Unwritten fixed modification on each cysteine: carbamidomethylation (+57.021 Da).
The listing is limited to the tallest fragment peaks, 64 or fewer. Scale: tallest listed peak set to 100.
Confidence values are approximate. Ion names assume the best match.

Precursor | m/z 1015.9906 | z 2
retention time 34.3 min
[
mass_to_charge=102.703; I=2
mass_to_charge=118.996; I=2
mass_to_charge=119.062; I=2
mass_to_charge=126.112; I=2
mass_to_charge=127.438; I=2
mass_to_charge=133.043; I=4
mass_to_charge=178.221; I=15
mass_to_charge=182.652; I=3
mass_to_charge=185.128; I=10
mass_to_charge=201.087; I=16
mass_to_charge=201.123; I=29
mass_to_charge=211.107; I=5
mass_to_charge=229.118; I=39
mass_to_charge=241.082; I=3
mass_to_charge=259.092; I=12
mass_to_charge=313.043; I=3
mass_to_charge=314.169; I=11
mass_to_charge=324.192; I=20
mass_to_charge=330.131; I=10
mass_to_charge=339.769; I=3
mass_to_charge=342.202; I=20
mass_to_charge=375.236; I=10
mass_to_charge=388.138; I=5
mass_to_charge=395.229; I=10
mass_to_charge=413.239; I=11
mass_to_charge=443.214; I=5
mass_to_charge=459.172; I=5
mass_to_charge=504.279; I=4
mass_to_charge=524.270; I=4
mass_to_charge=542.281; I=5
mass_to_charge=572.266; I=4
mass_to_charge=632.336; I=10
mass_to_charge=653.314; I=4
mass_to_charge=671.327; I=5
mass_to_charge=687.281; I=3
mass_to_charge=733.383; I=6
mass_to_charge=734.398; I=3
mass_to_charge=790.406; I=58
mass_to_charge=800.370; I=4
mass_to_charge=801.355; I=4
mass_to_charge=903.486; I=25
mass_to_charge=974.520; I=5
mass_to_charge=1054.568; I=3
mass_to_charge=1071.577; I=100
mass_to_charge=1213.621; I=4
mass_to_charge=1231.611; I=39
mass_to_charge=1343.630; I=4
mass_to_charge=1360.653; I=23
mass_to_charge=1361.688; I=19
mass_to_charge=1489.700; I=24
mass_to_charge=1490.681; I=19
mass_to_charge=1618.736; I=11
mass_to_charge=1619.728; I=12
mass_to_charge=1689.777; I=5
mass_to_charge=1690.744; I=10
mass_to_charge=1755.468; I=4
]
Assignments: 133.043 C(cam) immonium, 185.128 internal LA, 201.087 internal AE, 201.123 a2, 211.107 b2-18, 229.118 b2, 241.082 internal EE-18, 259.092 internal EE, 314.169 internal LAE, 324.192 b3-18, 330.131 internal AEE, 342.202 b3, 375.236 y3, 388.138 internal EEE, 395.229 b4-18, 413.239 b4, 443.214 internal LAEE, 459.172 internal AEEE, 504.279 y4, 524.270 b5-18, 542.281 b5, 632.336 y5, 653.314 b6-18, 671.327 b6, 733.383 y6, 734.398 y6+i, 790.406 y7, 800.370 b7, 801.355 y14-17^2, 903.486 y8, 974.520 y9, 1054.568 y10-17, 1071.577 y10, 1231.611 y11, 1343.630 y12-17, 1360.653 y12, 1489.700 y13, 1490.681 y13+i, 1618.736 y14, 1619.728 y14+i, 1689.777 y15
Peptide call: EVLAEEECPALGTQERLS
Probability correct: 0.99
Mods: only the fixed ones | Mass error: +2.0 ppm | Explained intensity: 89% | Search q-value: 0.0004 | Observed mass: 2029.967 Da | Termini: one end was not made by the enzyme | Residues the ladder does not order: E1-V2, R16-S18

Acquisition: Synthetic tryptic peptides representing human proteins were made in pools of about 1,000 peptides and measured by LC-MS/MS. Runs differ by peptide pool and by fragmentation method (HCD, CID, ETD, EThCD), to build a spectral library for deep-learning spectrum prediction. Synthetic tryptic peptide pools, 1 h LC gradient, Orbitrap Fusion Lumos, DDA with HCD, ion trap CID, ETD fragmentation methods. The sample: run type: standard; material: synthetic tryptic peptide pool. Fragmentation was carried out by HCD. Sample: chemically synthesised peptides.